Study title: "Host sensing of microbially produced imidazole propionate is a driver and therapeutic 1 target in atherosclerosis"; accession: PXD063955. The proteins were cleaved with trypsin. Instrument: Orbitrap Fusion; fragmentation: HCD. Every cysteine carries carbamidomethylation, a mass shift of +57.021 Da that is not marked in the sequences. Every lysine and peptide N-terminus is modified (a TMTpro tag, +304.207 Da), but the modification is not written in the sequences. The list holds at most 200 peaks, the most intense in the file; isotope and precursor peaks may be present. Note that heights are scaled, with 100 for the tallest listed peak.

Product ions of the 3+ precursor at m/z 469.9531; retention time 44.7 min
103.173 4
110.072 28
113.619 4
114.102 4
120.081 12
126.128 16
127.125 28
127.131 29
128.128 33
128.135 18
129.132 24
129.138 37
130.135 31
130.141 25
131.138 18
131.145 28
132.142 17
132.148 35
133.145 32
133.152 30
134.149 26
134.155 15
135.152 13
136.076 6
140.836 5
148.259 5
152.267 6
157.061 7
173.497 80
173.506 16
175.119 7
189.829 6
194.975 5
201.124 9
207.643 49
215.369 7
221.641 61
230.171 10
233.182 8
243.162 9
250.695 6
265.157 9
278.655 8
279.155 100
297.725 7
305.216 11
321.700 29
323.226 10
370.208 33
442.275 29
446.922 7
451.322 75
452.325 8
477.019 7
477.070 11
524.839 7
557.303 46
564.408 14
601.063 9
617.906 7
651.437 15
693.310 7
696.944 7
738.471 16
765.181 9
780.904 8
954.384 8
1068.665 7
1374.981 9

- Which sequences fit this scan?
  HDISSIK
Chance of being right: 0.99

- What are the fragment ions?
  451.32: y1
564.41: y2
651.44: y3
738.47: y4
442.28: b1
221.64: b1^2
557.30: b2
279.16: b2^2
370.21: b4-H2O^2
201.12: int(IS)
110.07: immonium H
305.22: intact tag
126.13: reporter
127.13: reporter
127.13: reporter
128.13: reporter
128.14: reporter
129.13: reporter
129.14: reporter
130.14: reporter
130.14: reporter
131.14: reporter
131.15: reporter
132.14: reporter
132.15: reporter
133.15: reporter
133.15: reporter
134.15: reporter
134.16: reporter
135.15: reporter
452.33: y1 M+1

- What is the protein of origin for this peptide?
  Procollagen-lysine,2-oxoglutarate 5-dioxygenase 2 (Plod2, Q9R0B9), residues 352 to 358.

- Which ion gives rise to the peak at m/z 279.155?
  m/z 279.155 corresponds to b2^2, i.e. the first 2 residues (HD), charge 2+.

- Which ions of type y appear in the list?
  y1, y2, y3 and y4.

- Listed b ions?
  b1 and b2.